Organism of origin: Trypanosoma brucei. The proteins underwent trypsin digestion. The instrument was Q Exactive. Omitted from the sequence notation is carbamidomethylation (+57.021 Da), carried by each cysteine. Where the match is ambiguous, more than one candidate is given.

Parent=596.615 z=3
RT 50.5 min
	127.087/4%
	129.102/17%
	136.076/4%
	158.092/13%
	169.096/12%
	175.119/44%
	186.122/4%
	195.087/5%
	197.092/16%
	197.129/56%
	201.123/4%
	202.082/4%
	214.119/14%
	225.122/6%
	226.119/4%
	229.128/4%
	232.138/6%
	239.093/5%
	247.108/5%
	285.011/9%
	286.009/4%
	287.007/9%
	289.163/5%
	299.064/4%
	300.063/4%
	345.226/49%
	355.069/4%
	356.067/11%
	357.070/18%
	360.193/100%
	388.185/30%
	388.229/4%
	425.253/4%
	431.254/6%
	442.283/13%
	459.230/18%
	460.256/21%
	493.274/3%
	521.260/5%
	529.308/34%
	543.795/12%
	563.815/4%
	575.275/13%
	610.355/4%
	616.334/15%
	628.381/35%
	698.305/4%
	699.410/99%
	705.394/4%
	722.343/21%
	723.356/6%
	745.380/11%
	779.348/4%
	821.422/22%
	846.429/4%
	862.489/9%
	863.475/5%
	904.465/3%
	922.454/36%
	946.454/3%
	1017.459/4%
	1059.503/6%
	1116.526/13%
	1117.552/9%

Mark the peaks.
y1 = 175.119; y2 = 232.138; y3 = 345.226; y4 = 460.256; y5 = 575.275; y6 = 722.343; y7 = 821.422; y8 = 922.454; y9 = 1059.503; y10 = 1116.526; b2 = 214.119; y1-NH3 = 158.092; y8-H2O = 904.465; y9-H2O 2+ = 521.260; y15-NH3 2+ = 779.348; b2-NH3 = 197.092; a2 = 186.122

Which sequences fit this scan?
VNSGENAGHTVFDDIGR (99%)

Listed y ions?
y1, y2, y3, y4, y5, y6, y7, y8, y9 and y10.